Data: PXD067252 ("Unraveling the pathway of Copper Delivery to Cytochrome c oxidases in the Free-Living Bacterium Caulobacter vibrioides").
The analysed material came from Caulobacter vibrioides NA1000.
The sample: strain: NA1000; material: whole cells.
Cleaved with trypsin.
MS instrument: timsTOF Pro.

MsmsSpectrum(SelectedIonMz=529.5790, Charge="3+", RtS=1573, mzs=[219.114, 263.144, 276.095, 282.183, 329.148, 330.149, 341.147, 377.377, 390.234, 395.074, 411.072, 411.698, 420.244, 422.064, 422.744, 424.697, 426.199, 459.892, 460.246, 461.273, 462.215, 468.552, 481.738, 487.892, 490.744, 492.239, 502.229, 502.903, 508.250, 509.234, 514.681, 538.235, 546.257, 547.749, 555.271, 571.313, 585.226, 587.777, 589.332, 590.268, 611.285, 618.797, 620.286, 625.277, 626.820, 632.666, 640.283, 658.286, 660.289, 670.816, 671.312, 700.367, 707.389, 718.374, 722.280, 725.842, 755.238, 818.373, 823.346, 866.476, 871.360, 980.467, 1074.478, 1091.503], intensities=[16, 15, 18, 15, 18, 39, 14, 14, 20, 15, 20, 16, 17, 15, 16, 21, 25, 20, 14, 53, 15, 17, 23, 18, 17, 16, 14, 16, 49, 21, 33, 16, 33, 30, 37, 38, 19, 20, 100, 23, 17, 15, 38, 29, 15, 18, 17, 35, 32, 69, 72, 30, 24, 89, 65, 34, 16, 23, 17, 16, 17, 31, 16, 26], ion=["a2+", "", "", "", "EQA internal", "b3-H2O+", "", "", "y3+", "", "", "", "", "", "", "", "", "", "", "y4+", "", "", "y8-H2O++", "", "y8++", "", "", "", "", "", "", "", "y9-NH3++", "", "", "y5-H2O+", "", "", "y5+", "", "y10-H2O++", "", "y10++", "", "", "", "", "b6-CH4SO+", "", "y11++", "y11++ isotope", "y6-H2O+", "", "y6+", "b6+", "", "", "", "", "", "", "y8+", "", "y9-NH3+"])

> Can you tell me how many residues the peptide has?
It contains 13 residues.

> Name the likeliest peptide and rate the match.
M[Oxidation]VTMQDFEQAKDK, 99%